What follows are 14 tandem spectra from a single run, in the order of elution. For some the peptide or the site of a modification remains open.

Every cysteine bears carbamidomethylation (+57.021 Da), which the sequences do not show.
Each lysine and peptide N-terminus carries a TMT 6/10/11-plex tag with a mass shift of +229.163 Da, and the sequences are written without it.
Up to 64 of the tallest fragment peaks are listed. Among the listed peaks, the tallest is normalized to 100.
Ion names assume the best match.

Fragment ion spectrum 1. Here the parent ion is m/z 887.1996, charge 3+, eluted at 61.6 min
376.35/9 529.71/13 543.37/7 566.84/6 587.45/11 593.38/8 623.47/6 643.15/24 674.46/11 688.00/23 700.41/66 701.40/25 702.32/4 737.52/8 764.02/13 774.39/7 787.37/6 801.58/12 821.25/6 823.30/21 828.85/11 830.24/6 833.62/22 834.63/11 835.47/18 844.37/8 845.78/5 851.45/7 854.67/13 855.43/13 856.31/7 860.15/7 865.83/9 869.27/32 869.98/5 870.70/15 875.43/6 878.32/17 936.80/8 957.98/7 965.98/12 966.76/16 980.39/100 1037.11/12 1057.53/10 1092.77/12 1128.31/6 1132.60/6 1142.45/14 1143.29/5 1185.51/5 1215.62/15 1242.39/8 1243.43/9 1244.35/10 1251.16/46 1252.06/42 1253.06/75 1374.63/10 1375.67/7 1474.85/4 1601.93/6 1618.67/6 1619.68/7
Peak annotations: 376.35: y1 | 700.41: y4 | 1057.53: y5 | 529.71: y5^2 | 593.38: y6^2 | 643.15: y7^2 | 764.02: y9^2 | 828.85: y10^2 | 936.80: y12^2 | 587.45: b1 | 787.37: b3 | 1132.60: b6 | 566.84: b6^2 | 623.47: b7^2 | 1374.63: b8 | 688.00: b8^2 | 737.52: b9^2 | 1601.93: b10 | 801.58: b10^2 | 980.39: b11^2 | 1092.77: b13^2 | 1142.45: b14^2 | 701.40: y4 13C | 1375.67: b8 13C
Putative IDs:
1) KAESEELEVQKPQVK picked at isotope +1 | 99%

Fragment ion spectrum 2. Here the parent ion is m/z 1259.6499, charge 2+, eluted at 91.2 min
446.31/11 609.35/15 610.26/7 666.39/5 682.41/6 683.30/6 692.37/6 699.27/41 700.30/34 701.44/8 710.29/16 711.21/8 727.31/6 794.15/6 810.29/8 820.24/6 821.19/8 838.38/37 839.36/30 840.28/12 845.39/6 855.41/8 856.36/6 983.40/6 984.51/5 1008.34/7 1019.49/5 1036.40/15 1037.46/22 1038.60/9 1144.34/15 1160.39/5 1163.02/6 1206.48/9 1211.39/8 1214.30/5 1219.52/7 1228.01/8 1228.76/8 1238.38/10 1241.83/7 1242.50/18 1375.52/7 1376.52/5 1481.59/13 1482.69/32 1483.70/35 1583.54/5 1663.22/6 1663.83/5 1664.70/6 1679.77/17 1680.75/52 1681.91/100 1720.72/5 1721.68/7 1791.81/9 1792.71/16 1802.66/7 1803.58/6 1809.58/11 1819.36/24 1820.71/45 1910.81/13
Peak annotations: 699.27: y7 | 855.41: y9 | 1144.34: y11 | 1482.69: y14 | 1680.75: y16 | 1037.46: y19^2 | 446.31: b2 | 609.35: b3 | 710.29: b4 | 838.38: b5 | 1036.40: b7 | 1720.72: b13 | 692.37: b4-H2O | 820.24: b5-H2O | 821.19: b5-NH3 | 1019.49: b7-NH3 | 1802.66: b14-NH3 | 810.29: a5 | 1008.34: a7 | 1791.81: y17-NH3 or a14 | 610.26: b3 13C | 711.21: b4 13C | 1483.70: y14 13C | 1721.68: b13 13C | 1803.58: b14-NH3 13C
Putative IDs:
1) SEYTQPTPIQCQ(+0.98)GVPVALSGR | 60%
2) SEYTQPTPIQ(+0.98)CQGVPVALSGR | 25%

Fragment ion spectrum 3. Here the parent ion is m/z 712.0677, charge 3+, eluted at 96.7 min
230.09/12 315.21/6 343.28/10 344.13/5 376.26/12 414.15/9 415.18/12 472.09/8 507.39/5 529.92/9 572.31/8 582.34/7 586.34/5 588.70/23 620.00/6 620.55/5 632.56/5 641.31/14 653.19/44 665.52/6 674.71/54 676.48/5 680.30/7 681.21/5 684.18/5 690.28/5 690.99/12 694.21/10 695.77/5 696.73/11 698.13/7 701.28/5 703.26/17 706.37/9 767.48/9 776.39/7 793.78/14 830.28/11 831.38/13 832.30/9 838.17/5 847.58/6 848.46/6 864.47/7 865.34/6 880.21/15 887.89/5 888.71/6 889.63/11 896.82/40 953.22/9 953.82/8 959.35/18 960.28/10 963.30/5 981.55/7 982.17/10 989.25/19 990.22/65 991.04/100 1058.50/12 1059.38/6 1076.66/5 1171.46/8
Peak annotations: 376.26: y1 | 864.47: y6 | 1076.66: y8 | 588.70: y9^2 | 653.19: y10^2 | 767.48: y12^2 | 896.82: y14^2 | 343.28: b1 | 472.09: b2 | 830.28: b5 | 959.35: b6 | 1058.50: b7 | 529.92: b7^2 | 1171.46: b8 | 586.34: b8^2 | 880.21: b14^2 | 572.31: y3-NH3 | 776.39: y5-NH3 | 690.99: b11-H2O^2 | 315.21: a1 | 706.37: p-H2O^3 | 960.28: b6 13C | 1059.38: b7 13C
Putative IDs:
1) IEENDEVLVAGFGRK | 99%

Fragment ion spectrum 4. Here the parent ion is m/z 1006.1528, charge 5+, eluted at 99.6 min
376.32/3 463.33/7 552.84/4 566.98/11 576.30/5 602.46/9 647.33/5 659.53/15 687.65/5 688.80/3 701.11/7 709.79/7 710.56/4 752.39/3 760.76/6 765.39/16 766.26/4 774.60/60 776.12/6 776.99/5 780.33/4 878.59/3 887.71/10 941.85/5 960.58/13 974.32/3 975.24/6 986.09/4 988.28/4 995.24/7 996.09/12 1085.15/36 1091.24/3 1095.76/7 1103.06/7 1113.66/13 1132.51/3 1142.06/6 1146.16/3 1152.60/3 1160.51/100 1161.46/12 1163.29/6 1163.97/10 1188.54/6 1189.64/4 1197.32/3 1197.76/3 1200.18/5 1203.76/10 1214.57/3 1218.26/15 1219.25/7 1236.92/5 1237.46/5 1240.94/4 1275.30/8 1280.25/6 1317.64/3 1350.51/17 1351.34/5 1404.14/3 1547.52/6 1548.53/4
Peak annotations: 376.32: y1 | 463.33: y2 | 576.30: y3 | 647.33: y4 | 1188.54: y9 | 1350.51: y21^2 | 1085.15: y24^3 | 1160.51: y26^3 | 1275.30: y29^3 | 566.98: b6^2 | 1203.76: b7 | 602.46: b7^2 | 774.60: b10^2 | 887.71: b12^2 | 1163.97: b15^2 | 1547.52: b23^2 | 765.39: b10-H2O^2 | 659.53: b8^2 or y10^2 | 1189.64: y9 13C
Putative IDs:
1) KTEVSEANTEPEPVKPEGLVVN(+0.98)GKEEEPSVEEALSK picked at isotope +1 | 85%

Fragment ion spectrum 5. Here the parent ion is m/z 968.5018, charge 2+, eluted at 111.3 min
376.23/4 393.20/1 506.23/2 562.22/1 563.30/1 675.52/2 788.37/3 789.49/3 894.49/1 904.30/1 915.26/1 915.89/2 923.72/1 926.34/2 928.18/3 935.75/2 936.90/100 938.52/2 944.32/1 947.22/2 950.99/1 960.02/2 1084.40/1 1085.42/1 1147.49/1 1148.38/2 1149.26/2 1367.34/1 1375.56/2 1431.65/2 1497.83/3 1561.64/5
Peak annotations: 376.23: y1 | 788.37: y5 | 393.20: b1 | 563.30: b3
Putative IDs:
1) YLGYM(+15.99)CDLLADK | 90%

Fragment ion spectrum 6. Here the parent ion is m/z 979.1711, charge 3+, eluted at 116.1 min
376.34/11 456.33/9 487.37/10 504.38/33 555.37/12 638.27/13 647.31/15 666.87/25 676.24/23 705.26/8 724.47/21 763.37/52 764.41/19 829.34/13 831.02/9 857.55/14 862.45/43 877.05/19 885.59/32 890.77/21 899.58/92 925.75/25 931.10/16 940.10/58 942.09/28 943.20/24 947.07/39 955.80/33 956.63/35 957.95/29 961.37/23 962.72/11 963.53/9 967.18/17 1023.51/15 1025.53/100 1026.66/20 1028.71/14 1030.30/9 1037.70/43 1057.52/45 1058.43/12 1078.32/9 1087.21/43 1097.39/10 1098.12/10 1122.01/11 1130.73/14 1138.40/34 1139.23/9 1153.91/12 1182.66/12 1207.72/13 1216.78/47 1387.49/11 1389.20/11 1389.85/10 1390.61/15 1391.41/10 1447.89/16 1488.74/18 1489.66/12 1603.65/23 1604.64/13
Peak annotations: 376.34: y1 | 504.38: y2 | 676.24: y4 | 763.37: y5 | 862.45: y6 | 1025.53: y7 | 1138.40: y8 | 666.87: y10^2 | 724.47: y11^2 | 940.10: y15^2 | 456.33: b2 | 555.37: b3 | 829.34: b5 | 1057.52: b7 | 1387.49: b10 | 1488.74: b11 | 1603.65: b12 | 831.02: b13^2 | 899.58: b14^2 | 955.80: b15^2 | 1037.70: b16^2 | 1087.21: b17^2 | 1130.73: b18^2 | 1216.78: b20^2 | 931.10: y15-H2O^2 | 947.07: b15-H2O^2 | 1207.72: b20-H2O^2 | 764.41: y5 13C | 1026.66: y7 13C | 1058.43: b7 13C | 1139.23: y8 13C | 1489.66: b11 13C | 1604.64: b12 13C
Putative IDs:
1) LLVCNIDGCLTN(+0.98)GHIYVSGDQK | 98%

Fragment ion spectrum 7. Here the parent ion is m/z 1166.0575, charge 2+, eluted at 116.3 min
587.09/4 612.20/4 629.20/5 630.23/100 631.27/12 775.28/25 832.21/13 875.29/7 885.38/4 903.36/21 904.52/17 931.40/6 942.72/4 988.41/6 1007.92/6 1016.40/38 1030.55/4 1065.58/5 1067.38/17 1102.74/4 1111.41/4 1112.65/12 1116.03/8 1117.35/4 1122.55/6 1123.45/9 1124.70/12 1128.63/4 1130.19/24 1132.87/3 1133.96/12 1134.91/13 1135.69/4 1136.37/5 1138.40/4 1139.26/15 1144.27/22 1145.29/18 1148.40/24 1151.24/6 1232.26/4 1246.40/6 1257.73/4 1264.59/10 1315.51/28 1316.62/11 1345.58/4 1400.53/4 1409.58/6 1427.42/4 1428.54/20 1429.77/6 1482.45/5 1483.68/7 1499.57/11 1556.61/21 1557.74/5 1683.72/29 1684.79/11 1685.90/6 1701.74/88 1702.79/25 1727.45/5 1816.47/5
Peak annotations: 775.28: y7 | 1067.38: y9 | 1315.51: y11 | 1428.54: y12 | 1499.57: y13 | 1701.74: y14 | 1007.92: y17^2 | 630.23: b4 | 832.21: b5 | 903.36: b6 | 1016.40: b7 | 1264.59: b9 | 1556.61: b11 | 587.09: y5-NH3 | 1683.72: y14-H2O | 612.20: b4-H2O | 885.38: b6-H2O | 1409.58: b10-H2O | 875.29: a6 | 988.41: a7 | 631.27: b4 13C | 1316.62: y11 13C | 1557.74: b11 13C | 1684.79: y14-H2O 13C | 1702.79: y14 13C
Putative IDs:
1) SPTDW(+15.99)ALFTYEGNSNDIR | 90%

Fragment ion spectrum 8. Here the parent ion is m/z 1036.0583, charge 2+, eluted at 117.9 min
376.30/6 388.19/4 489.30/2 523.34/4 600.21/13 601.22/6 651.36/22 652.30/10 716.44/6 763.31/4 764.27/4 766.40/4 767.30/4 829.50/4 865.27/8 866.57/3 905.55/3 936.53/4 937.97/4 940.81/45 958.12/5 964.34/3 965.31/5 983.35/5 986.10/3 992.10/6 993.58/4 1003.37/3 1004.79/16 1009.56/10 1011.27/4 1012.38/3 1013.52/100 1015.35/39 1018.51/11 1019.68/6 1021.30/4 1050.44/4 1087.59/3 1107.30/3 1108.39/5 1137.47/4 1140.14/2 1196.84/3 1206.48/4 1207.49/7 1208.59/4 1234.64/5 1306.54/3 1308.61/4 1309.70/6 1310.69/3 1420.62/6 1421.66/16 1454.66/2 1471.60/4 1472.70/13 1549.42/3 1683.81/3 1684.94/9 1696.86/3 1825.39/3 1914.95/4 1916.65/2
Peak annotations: -
Putative IDs: not identified

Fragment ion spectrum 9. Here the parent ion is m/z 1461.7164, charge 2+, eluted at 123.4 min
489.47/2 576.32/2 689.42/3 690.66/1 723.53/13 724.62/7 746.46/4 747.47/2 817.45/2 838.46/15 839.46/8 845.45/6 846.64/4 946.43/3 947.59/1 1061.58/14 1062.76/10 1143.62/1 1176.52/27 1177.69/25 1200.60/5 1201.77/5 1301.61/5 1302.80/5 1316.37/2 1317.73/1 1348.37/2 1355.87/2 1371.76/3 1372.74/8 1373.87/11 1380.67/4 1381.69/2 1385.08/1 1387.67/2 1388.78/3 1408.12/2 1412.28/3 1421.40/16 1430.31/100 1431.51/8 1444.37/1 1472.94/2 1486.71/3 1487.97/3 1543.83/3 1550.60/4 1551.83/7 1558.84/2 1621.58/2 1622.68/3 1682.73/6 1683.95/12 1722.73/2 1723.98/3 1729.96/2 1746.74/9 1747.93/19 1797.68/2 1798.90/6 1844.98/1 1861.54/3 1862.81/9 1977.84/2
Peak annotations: 723.53: y4 | 838.46: y5 | 1143.62: y7 | 1200.60: y8 | 1301.61: y9 | 1372.74: y10 | 1746.74: y14 | 576.32: b3 | 689.42: b4 | 746.46: b5 | 845.45: b6 | 946.43: b7 | 1061.58: b8 | 1176.52: b9 | 1380.67: b11 | 1550.60: b13 | 1722.73: b15 | 724.62: y4 13C | 747.47: b5 13C | 839.46: y5 13C | 846.64: b6 13C | 947.59: b7 13C | 1062.76: b8 13C | 1177.69: b9 13C | 1201.77: y8 13C | 1381.69: b11 13C
Putative IDs:
1) VSCLGVTDDGM(+15.99)AVATGSW(+31.99)DSFLK | 85%

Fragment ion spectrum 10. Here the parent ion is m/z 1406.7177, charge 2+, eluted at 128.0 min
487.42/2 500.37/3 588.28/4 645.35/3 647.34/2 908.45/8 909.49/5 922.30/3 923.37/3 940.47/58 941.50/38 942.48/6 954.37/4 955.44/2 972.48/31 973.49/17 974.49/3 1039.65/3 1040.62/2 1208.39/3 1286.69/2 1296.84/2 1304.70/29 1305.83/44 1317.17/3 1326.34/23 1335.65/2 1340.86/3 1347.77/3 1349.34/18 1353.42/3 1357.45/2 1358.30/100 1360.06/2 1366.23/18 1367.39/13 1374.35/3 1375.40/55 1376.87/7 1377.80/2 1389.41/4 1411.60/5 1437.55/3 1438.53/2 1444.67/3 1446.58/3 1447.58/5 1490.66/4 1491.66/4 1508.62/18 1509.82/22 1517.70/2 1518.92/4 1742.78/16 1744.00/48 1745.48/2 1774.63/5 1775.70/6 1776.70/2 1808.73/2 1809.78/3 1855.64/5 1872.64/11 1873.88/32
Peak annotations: 500.37: y4 | 647.34: y5 | 940.47: y8 | 1039.65: y9 | 1304.70: y12 | 1375.40: y13 | 1446.58: y14 | 1517.70: y15 | 1742.78: y17 | 588.28: b4 | 645.35: b5 | 1366.23: b11 | 1437.55: b12 | 1508.62: b13 | 1872.64: b17 | 922.30: y8-H2O | 923.37: y8-NH3 | 1286.69: y12-H2O | 972.48: b8-H3PO4 | 1349.34: b11-NH3 | 1490.66: b13-H2O | 1774.63: b17-H3PO4 | 1855.64: b17-NH3 | 941.50: y8 13C | 973.49: b8-H3PO4 13C | 1040.62: y9 13C | 1367.39: b11 13C | 1438.53: b12 13C | 1775.70: b17-H3PO4 13C
Putative IDs:
1) SVATGPM(+15.99)T(+79.97)PQAAAPPAVPPVFPEVR | 90%
2) SVATGP(+15.99)MT(+79.97)PQAAAPPAVPPVFPEVR | 5%
Same sequence; the site is what is uncertain.

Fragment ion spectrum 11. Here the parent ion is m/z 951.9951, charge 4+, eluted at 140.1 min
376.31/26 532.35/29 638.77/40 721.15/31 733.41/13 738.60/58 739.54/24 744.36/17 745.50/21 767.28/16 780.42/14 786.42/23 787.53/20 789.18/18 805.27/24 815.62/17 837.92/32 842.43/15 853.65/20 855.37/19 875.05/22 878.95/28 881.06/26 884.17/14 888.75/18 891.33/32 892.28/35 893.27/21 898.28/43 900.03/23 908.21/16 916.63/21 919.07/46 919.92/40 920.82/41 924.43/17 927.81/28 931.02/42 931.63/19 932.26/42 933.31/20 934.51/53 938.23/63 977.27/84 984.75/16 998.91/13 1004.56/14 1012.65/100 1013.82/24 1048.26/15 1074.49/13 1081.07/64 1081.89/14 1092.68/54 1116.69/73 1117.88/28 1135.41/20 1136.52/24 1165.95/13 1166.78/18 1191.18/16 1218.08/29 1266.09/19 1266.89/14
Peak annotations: 376.31: y1 | 532.35: y3 | 916.63: y6 | 745.50: y11^2 | 789.18: y12^2 | 721.15: y18^3 | 1165.95: y20^2 | 786.42: b5 | 1135.41: b8 | 892.28: b14^2 | 927.81: b15^2 | 984.75: b16^2 | 1266.09: b22^2
Putative IDs:
1) VEQAEFSDLNLVAHANGGFSVDMEVLRN(+0.98)GVK | 85%

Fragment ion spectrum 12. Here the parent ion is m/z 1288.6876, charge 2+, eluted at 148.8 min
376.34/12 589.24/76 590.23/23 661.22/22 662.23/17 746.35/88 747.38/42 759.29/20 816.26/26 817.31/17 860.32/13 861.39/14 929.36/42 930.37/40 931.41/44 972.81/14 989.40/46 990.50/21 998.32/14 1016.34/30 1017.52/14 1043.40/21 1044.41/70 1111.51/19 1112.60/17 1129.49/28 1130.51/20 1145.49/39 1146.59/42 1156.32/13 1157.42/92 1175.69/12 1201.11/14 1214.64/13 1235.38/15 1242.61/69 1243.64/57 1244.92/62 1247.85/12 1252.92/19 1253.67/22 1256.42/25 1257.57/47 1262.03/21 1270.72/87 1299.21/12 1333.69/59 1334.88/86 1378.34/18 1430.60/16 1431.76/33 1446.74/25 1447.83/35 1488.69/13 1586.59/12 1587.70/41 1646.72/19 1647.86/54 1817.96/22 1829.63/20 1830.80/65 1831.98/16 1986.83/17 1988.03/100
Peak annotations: 376.34: y1 | 746.35: y5 | 861.39: y6 | 989.40: y8 | 1145.49: y10 | 1333.69: y12 | 1446.74: y13 | 1646.72: y15 | 589.24: b3 | 759.29: b5 | 816.26: b6 | 929.36: b7 | 1016.34: b8 | 1129.49: b9 | 1242.61: b10 | 1430.60: b12 | 1586.59: b14 | 998.32: b8-H2O | 1111.51: b9-H2O | 1214.64: a10 | 590.23: b3 13C | 747.38: y5 13C | 817.31: b6 13C | 990.50: y8 13C | 1017.52: b8 13C | 1130.51: b9 13C | 1243.64: b10 13C
Putative IDs:
1) DEDGLGISIIGMGVGADAGLEK picked at isotope +1 | 99%

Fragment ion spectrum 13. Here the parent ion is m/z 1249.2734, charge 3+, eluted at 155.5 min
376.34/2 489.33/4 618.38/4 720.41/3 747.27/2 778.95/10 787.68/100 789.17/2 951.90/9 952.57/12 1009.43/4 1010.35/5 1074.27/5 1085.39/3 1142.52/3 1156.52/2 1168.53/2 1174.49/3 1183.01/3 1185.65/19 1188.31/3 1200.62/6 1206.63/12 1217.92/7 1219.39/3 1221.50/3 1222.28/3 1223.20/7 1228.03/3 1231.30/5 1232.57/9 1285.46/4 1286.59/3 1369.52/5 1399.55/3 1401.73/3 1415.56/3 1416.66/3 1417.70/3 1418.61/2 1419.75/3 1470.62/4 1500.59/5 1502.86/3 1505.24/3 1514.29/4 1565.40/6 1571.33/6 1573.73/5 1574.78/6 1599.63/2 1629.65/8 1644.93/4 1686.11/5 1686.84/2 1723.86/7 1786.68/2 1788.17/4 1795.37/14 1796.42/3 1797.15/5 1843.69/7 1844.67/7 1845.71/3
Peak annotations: 376.34: y1 | 489.33: y2 | 618.38: y3 | 1221.50: y8 | 1573.73: y11 | 787.68: y11^2 | 951.90: y14^2 | 1074.27: y16^2 | 1231.30: y19^2 | 720.41: b5 | 1156.52: b8 | 1285.46: b9 | 1399.55: b10 | 1470.62: b11 | 1599.63: b12 | 1843.69: b14 | 1629.65: b26^2 | 1286.59: b9 13C | 1844.67: b14 13C
Putative IDs:
1) ASAFNSW(+15.99)FENAEEDLTDPVRCNSLEEIK | 75%

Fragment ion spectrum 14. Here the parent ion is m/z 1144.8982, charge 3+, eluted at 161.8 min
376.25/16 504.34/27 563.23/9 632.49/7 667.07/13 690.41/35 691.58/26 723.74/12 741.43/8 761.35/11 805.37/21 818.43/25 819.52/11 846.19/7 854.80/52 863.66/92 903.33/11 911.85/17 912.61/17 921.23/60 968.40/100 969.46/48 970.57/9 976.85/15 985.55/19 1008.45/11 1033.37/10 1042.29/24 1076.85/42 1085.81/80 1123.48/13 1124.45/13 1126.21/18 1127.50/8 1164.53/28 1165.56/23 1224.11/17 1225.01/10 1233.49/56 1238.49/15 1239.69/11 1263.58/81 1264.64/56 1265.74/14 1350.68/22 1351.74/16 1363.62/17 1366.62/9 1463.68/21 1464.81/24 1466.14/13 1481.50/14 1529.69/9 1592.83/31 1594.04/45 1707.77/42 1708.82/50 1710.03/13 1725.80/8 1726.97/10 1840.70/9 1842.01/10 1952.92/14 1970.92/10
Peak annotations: 376.25: y1 | 504.34: y2 | 690.41: y3 | 761.35: y4 | 818.43: y5 | 1008.45: y6 | 1123.48: y7 | 1238.49: y8 | 1366.62: y9 | 1481.50: y10 | 741.43: y10^2 | 1725.80: y12 | 863.66: y12^2 | 1840.70: y13 | 921.23: y13^2 | 985.55: y14^2 | 1042.29: y15^2 | 1085.81: y16^2 | 1233.49: y19^2 | 563.23: b3 | 805.37: b5 | 968.40: b6 | 1164.53: b8 | 1263.58: b9 | 632.49: b9^2 | 1350.68: b10 | 1463.68: b11 | 1592.83: b12 | 1707.77: b13 | 854.80: b13^2 | 903.33: b14^2 | 1529.69: b24^2 | 911.85: y13-H2O^2 | 1126.21: y17-H2O^2 | 1224.11: y19-H2O^2 | 846.19: b13-NH3^2 | 819.52: y5 13C | 969.46: b6 13C | 1165.56: b8 13C | 1239.69: y8 13C | 1264.64: b9 13C | 1351.74: b10 13C | 1726.97: y12 13C
Putative IDs:
1) SFVQNYPVVSIEDPFDQDDW(+3.99)GAWQK | 90%

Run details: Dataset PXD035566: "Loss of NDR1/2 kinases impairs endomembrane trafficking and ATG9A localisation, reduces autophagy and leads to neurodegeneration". Organism: Mus musculus. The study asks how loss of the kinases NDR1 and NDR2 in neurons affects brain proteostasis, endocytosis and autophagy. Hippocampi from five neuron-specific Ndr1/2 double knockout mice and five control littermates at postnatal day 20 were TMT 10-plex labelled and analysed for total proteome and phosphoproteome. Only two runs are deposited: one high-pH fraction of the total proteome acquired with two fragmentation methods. Hippocampus lysis, trypsin digestion, TMT 10-plex labelling, pooling, C18 cleanup, sequential TiO2/Fe-NTA phosphoenrichment (flow-through for total proteome), high-pH reversed-phase fractionation; DDA on Orbitrap Eclipse with HCD MS2 or SPS MS3. The sample: strain: C57BL/6J background; material: hippocampus; time: postnatal day 20; extract: total proteome (phospho-enrichment flow-through), high-pH reversed-phase fraction; tmt mix: 5 control and 5 Ndr1/2 double knockout hippocampi; fraction: high-pH fraction 4. Digestion was done with trypsin. Instrument: Orbitrap Eclipse, CID. MS2 resolution: low (0.5 m/z tolerance).